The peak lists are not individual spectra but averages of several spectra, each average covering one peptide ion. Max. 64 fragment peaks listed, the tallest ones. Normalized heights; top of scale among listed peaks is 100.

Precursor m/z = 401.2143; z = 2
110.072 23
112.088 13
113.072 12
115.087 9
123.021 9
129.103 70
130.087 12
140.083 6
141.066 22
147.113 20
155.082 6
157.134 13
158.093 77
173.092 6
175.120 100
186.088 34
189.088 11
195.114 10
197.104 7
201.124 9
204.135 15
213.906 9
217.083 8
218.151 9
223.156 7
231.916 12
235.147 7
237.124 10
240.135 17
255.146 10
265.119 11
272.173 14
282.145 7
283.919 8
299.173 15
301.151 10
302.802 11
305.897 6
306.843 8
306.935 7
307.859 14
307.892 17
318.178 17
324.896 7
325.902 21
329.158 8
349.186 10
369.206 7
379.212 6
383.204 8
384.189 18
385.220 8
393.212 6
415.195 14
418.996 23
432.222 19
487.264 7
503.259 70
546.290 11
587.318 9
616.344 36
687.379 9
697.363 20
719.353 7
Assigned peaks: {"a(2)+": 158.09, "y(1)-H2O+": 129.10, "y(5)+": 503.26, "y(6)+": 616.34, "b(2)+": 186.09, "y(1)+": 147.11, "y(4)+": 432.22, "y(3)+": 318.18, "y(2)+": 204.14, "b(3)+": 299.17, "y(4)-NH3+": 415.20, "y(1)-NH3+": 130.09, "y(3)-NH3+": 301.15, "y(7)+": 687.38, "b(3)-NH3+": 282.15}
Suggested sequence: NALANNGK (0.99)
Formula: C32H56N12O12
Explained intensity: 41%
Backbone bonds with an ion: 7 of 7
Protein: Penicillin-binding protein activator LpoB (lpoB, P0AB38)
Taxon: Escherichia coli
Order taken from the database: none

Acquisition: The sample comes from Escherichia coli. Frag. method: HCD.